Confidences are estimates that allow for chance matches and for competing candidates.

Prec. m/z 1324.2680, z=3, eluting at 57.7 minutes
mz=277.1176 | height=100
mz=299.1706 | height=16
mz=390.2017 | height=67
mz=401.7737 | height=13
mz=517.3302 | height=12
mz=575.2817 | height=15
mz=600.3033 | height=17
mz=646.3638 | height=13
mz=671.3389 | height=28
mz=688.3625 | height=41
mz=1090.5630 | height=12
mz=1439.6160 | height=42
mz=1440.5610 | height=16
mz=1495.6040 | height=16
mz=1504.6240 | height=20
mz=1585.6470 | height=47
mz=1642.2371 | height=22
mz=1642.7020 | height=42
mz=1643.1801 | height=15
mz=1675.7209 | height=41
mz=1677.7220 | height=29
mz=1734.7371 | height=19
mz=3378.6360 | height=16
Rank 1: FEIINAIYEPTEEEC(+71.04)EWKPDEEDEVSEELKEK [0.90]
PTMs: propionamide on C15; Chemical formula: C174H260N38O66S; Calculated mass: 3969.7878 Da; Error: -1.4 ppm; Explained intensity: 79%; Bonds covered: 11 of 31; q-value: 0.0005; Protein match: Nucleosome assembly protein 1-like 1 (Nap1l1, P28656); Residues: 118-149
Fragment ions:
mz=277.1176 | height=100 | label=b2
mz=299.1706 | height=16 | label=int. INA
mz=390.2017 | height=67 | label=b3
mz=401.7737 | height=13 | label=unassigned
mz=517.3302 | height=12 | label=y4
mz=575.2817 | height=15 | label=unassigned
mz=600.3033 | height=17 | label=b5-NH3
mz=646.3638 | height=13 | label=y5
mz=671.3389 | height=28 | label=b6-NH3
mz=688.3625 | height=41 | label=b6
mz=1090.5630 | height=12 | label=y9
mz=1439.6160 | height=42 | label=y23++
mz=1440.5610 | height=16 | label=unassigned
mz=1495.6040 | height=16 | label=y24-NH3++
mz=1504.6240 | height=20 | label=unassigned
mz=1585.6470 | height=47 | label=y25++
mz=1642.2371 | height=22 | label=y26++
mz=1642.7020 | height=42 | label=unassigned
mz=1643.1801 | height=15 | label=unassigned
mz=1675.7209 | height=41 | label=y14
mz=1677.7220 | height=29 | label=y27++
mz=1734.7371 | height=19 | label=y28++
mz=3378.6360 | height=16 | label=unassigned

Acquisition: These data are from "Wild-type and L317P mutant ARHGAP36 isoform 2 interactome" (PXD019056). The biological material was derived from Mus musculus. Conditions of this sample: strain: NIH-3T3; material: fibroblast cells; treatment: retroviral transduction of ARHGAP36-LAP; time: 24 hours after transduction; medium: DMEM with 10% calf serum; extract: LAP tandem affinity purification (anti-GFP and S-protein beads), on-bead digest. Enzymatic digestion was performed using trypsin.